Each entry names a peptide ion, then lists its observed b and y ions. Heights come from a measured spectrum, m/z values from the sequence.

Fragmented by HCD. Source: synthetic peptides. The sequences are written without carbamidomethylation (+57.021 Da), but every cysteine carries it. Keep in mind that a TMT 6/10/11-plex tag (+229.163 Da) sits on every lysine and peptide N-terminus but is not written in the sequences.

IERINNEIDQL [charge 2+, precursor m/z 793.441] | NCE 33
	m/z:260.160 ab:0.020 assignment:y2
	m/z:343.254 ab:0.040 assignment:b1
	m/z:375.187 ab:0.020 assignment:y3
	m/z:428.266 ab:0.010 assignment:b5²⁺
	m/z:472.297 ab:0.020 assignment:b2
	m/z:485.288 ab:0.030 assignment:b6²⁺
	m/z:549.809 ab:0.180 assignment:b7²⁺
	m/z:606.351 ab:0.090 assignment:b8²⁺
	m/z:628.398 ab:0.030 assignment:b3
	m/z:663.864 ab:1.000 assignment:b9²⁺
	m/z:727.894 ab:0.260 assignment:b10²⁺
	m/z:855.525 ab:0.010 assignment:b5
	m/z:1098.610 ab:0.040 assignment:b7
	m/z:1114.585 ab:0.010 assignment:y9
	m/z:1211.695 ab:0.030 assignment:b8
	m/z:1243.628 ab:0.020 assignment:y10
	m/z:1326.721 ab:0.030 assignment:b9

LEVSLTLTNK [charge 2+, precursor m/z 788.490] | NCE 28
	m/z:343.254 ab:0.610 assignment:b1
	m/z:376.276 ab:0.390 assignment:y1
	m/z:472.297 ab:1.000 assignment:b2
	m/z:490.319 ab:0.370 assignment:y2
	m/z:571.365 ab:0.740 assignment:b3
	m/z:591.366 ab:0.640 assignment:y3
	m/z:658.397 ab:0.400 assignment:b4
	m/z:704.450 ab:0.520 assignment:y4
	m/z:771.481 ab:0.680 assignment:b5
	m/z:805.498 ab:0.870 assignment:y5
	m/z:872.529 ab:0.430 assignment:b6
	m/z:918.582 ab:0.280 assignment:y6
	m/z:985.613 ab:0.220 assignment:b7
	m/z:1005.614 ab:0.900 assignment:y7
	m/z:1086.661 ab:0.190 assignment:b8
	m/z:1104.683 ab:0.460 assignment:y8
	m/z:1200.704 ab:0.200 assignment:b9
	m/z:1233.725 ab:0.470 assignment:y9

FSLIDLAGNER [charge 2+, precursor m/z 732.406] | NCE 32
	m/z:175.119 ab:0.270 assignment:y1
	m/z:304.162 ab:0.030 assignment:y2
	m/z:377.239 ab:0.260 assignment:b1
	m/z:418.204 ab:0.020 assignment:y3
	m/z:464.271 ab:0.160 assignment:b2
	m/z:475.226 ab:0.060 assignment:y4
	m/z:546.263 ab:0.080 assignment:y5
	m/z:577.355 ab:0.230 assignment:b3
	m/z:659.347 ab:0.990 assignment:y6
	m/z:690.439 ab:0.170 assignment:b4
	m/z:774.374 ab:0.180 assignment:y7
	m/z:805.466 ab:1.000 assignment:b5
	m/z:887.458 ab:0.160 assignment:y8
	m/z:918.550 ab:0.180 assignment:b6
	m/z:989.587 ab:0.180 assignment:b7
	m/z:1000.542 ab:0.120 assignment:y9
	m/z:1046.608 ab:0.070 assignment:b8
	m/z:1087.574 ab:0.340 assignment:y10
	m/z:1160.651 ab:0.060 assignment:b9
	m/z:1289.694 ab:0.150 assignment:b10

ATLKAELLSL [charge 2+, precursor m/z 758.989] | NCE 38
	m/z:132.102 ab:0.010 assignment:y1
	m/z:219.134 ab:0.050 assignment:y2
	m/z:301.207 ab:0.110 assignment:b1
	m/z:402.255 ab:0.090 assignment:b2
	m/z:472.321 ab:0.100 assignment:b5²⁺
	m/z:515.339 ab:0.070 assignment:b3
	m/z:536.842 ab:1.000 assignment:b6²⁺
	m/z:593.384 ab:0.750 assignment:b7²⁺
	m/z:649.926 ab:0.470 assignment:b8²⁺
	m/z:693.442 ab:0.180 assignment:b9²⁺
	m/z:872.597 ab:0.020 assignment:b4
	m/z:943.634 ab:0.010 assignment:b5
	m/z:1002.640 ab:0.030 assignment:y7
	m/z:1072.677 ab:0.040 assignment:b6
	m/z:1115.724 ab:0.020 assignment:y8
	m/z:1185.761 ab:0.020 assignment:b7
	m/z:1216.771 ab:0.030 assignment:y9

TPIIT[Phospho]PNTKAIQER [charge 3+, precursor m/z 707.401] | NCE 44
	m/z:175.119 ab:0.610 assignment:y1
	m/z:304.162 ab:0.090 assignment:y2
	m/z:331.218 ab:1.000 assignment:b1
	m/z:428.271 ab:0.030 assignment:b2
	m/z:432.220 ab:0.090 assignment:y3
	m/z:487.303 ab:0.060 assignment:y6²⁺
	m/z:537.827 ab:0.050 assignment:y7²⁺
	m/z:541.355 ab:0.410 assignment:b3
	m/z:545.304 ab:0.060 assignment:y4
	m/z:594.849 ab:0.040 assignment:y8²⁺
	m/z:616.341 ab:0.120 assignment:y5
	m/z:643.375 ab:0.580 assignment:y9²⁺
	m/z:654.439 ab:0.140 assignment:b4
	m/z:973.599 ab:0.020 assignment:y6
	m/z:1188.690 ab:0.020 assignment:y8
	m/z:1285.743 ab:0.120 assignment:y9

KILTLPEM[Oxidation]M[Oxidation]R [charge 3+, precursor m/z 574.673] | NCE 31
	m/z:175.119 ab:0.190 assignment:y1
	m/z:294.218 ab:0.260 assignment:b1²⁺
	m/z:322.154 ab:0.020 assignment:y2
	m/z:348.146 ab:0.090 assignment:y5²⁺
	m/z:350.760 ab:0.410 assignment:b2²⁺
	m/z:404.688 ab:0.020 assignment:y6²⁺
	m/z:407.302 ab:0.740 assignment:b3²⁺
	m/z:457.826 ab:0.620 assignment:b4²⁺
	m/z:469.190 ab:0.090 assignment:y3
	m/z:514.368 ab:1.000 assignment:b5²⁺
	m/z:562.894 ab:0.030 assignment:b6²⁺
	m/z:587.428 ab:0.030 assignment:b1
	m/z:627.415 ab:0.610 assignment:b7²⁺
	m/z:695.285 ab:0.220 assignment:y5
	m/z:700.933 ab:0.190 assignment:b8²⁺
	m/z:774.451 ab:0.050 assignment:b9²⁺
	m/z:808.369 ab:0.050 assignment:y6
	m/z:813.596 ab:0.030 assignment:b3
	m/z:909.417 ab:0.140 assignment:y7
	m/z:914.644 ab:0.060 assignment:b4
	m/z:1022.501 ab:0.050 assignment:y8
	m/z:1027.728 ab:0.120 assignment:b5
	m/z:1135.585 ab:0.030 assignment:y9

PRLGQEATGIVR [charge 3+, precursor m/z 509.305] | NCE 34
	m/z:175.119 ab:1.000 assignment:y1
	m/z:242.166 ab:0.160 assignment:b2²⁺
	m/z:274.187 ab:0.100 assignment:y2
	m/z:327.223 ab:0.070 assignment:b1
	m/z:387.271 ab:0.080 assignment:y3
	m/z:391.248 ab:0.110 assignment:b5²⁺
	m/z:444.293 ab:0.350 assignment:y4
	m/z:455.769 ab:0.380 assignment:b6²⁺
	m/z:483.324 ab:0.030 assignment:b2
	m/z:491.288 ab:0.150 assignment:b7²⁺
	m/z:541.811 ab:0.200 assignment:b8²⁺
	m/z:545.341 ab:0.370 assignment:y5
	m/z:570.322 ab:1.000 assignment:b9²⁺
	m/z:600.346 ab:0.160 assignment:y11²⁺
	m/z:616.378 ab:0.420 assignment:y6
	m/z:626.864 ab:0.230 assignment:b10²⁺
	m/z:653.430 ab:0.070 assignment:b4
	m/z:745.420 ab:0.250 assignment:y7
	m/z:873.479 ab:0.050 assignment:y8
	m/z:930.500 ab:0.170 assignment:y9
	m/z:981.568 ab:0.030 assignment:b7
	m/z:1043.584 ab:0.130 assignment:y10
	m/z:1139.637 ab:0.280 assignment:b9

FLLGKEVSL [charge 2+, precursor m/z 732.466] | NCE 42
	m/z:132.102 ab:0.010 assignment:y1
	m/z:219.134 ab:0.040 assignment:y2
	m/z:377.239 ab:1.000 assignment:b1
	m/z:490.323 ab:0.690 assignment:b2
	m/z:509.347 ab:0.120 assignment:b5²⁺
	m/z:573.868 ab:0.420 assignment:b6²⁺
	m/z:603.407 ab:0.300 assignment:b3
	m/z:623.402 ab:0.120 assignment:b7²⁺
	m/z:660.428 ab:0.120 assignment:b4
	m/z:666.918 ab:0.070 assignment:b8²⁺
	m/z:804.503 ab:0.060 assignment:y5
	m/z:861.524 ab:0.280 assignment:y6
	m/z:974.608 ab:0.160 assignment:y7
	m/z:1087.692 ab:0.120 assignment:y8
	m/z:1146.729 ab:0.010 assignment:b6

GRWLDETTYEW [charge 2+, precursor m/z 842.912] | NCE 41
	m/z:205.097 ab:0.450 assignment:y1
	m/z:287.192 ab:0.050 assignment:b1
	m/z:429.245 ab:1.000 assignment:b5²⁺
	m/z:443.293 ab:0.200 assignment:b2
	m/z:493.766 ab:0.320 assignment:b6²⁺
	m/z:544.290 ab:0.220 assignment:b7²⁺
	m/z:594.814 ab:0.160 assignment:b8²⁺
	m/z:629.372 ab:0.100 assignment:b3
	m/z:676.346 ab:0.040 assignment:b9²⁺
	m/z:740.867 ab:0.060 assignment:b10²⁺
	m/z:742.456 ab:0.120 assignment:b4
	m/z:857.483 ab:0.710 assignment:b5
	m/z:986.526 ab:0.140 assignment:b6
	m/z:1087.573 ab:0.060 assignment:b7
	m/z:1188.621 ab:0.080 assignment:b8

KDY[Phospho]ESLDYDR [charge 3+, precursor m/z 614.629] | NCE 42
	m/z:175.119 ab:1.000 assignment:y1
	m/z:290.146 ab:0.060 assignment:y2
	m/z:294.218 ab:0.080 assignment:b1²⁺
	m/z:351.731 ab:0.540 assignment:b2²⁺
	m/z:453.209 ab:0.710 assignment:y3
	m/z:473.246 ab:0.050 assignment:b3²⁺
	m/z:537.767 ab:0.130 assignment:b4²⁺
	m/z:568.236 ab:0.080 assignment:y4
	m/z:581.283 ab:0.140 assignment:b5²⁺
	m/z:587.428 ab:0.010 assignment:b1
	m/z:637.825 ab:0.030 assignment:b6²⁺
	m/z:681.320 ab:0.050 assignment:y5
	m/z:695.339 ab:0.350 assignment:b7²⁺
	m/z:702.455 ab:0.020 assignment:b2
	m/z:768.352 ab:0.100 assignment:y6
	m/z:834.384 ab:0.080 assignment:b9²⁺
	m/z:897.395 ab:0.040 assignment:y7
	m/z:1140.425 ab:0.060 assignment:y8
	m/z:1255.451 ab:0.020 assignment:y9

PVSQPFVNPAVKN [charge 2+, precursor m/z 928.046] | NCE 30
	m/z:426.291 ab:0.357 assignment:b2
	m/z:490.319 ab:0.357 assignment:y2
	m/z:513.323 ab:0.357 assignment:b3
	m/z:589.387 ab:0.143 assignment:y3
	m/z:641.382 ab:1.000 assignment:b4
	m/z:757.477 ab:0.500 assignment:y5
	m/z:862.019 ab:0.857 assignment:b12²⁺
	m/z:871.520 ab:0.357 assignment:y6
	m/z:885.503 ab:0.143 assignment:b6
	m/z:970.588 ab:0.071 assignment:y7
	m/z:984.572 ab:0.357 assignment:b7
	m/z:1098.615 ab:0.428 assignment:b8
	m/z:1214.709 ab:1.000 assignment:y9
	m/z:1266.704 ab:0.143 assignment:b10
	m/z:1342.768 ab:0.071 assignment:y10
	m/z:1365.773 ab:0.143 assignment:b11
	m/z:1429.800 ab:0.214 assignment:y11